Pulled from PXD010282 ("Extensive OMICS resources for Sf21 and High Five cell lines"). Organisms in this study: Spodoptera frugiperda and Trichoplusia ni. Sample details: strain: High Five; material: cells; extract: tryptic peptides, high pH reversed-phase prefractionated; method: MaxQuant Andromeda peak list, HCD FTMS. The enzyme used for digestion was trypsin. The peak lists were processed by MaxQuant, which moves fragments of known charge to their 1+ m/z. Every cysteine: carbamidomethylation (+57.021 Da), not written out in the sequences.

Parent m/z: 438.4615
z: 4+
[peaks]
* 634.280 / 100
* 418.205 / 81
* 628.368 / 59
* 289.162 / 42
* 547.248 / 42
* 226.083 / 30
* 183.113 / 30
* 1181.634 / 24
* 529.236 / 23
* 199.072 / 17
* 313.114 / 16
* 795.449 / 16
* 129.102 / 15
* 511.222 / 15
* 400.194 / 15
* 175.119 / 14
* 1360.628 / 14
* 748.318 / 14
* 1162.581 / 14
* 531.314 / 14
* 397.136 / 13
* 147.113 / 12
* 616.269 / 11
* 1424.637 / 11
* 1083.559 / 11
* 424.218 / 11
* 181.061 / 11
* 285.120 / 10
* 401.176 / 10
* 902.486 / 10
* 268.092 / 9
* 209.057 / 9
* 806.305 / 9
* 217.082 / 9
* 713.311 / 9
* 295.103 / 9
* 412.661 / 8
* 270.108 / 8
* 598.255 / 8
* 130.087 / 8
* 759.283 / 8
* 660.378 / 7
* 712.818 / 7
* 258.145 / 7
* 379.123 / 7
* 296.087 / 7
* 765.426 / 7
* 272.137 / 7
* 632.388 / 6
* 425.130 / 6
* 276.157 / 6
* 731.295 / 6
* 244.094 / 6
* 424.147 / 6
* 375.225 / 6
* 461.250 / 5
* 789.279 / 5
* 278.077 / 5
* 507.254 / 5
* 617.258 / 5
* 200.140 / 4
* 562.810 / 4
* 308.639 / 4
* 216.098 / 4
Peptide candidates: {"QVVDM(ox)MEHHPGVVEK": "55%", "QVVDMM(ox)EHHPGVVEK": "45%"}
Same sequence; the site is what is uncertain.
From protein: Serine protease K12H4.7 (LOC113496074, A0A7E5VRR0)
Peaks accounted for (top candidate):
628.368: y6
129.102: y1-H2O
1360.628: y12-CH4SO
1162.581: y10
531.314: y5
147.113: y1
1424.637: y12
424.218: b4-H2O
902.486: y8
130.087: y1-NH3
712.818: y12 2+
258.145: y2-H2O
765.426: y7
276.157: y2
375.225: y3
200.140: a2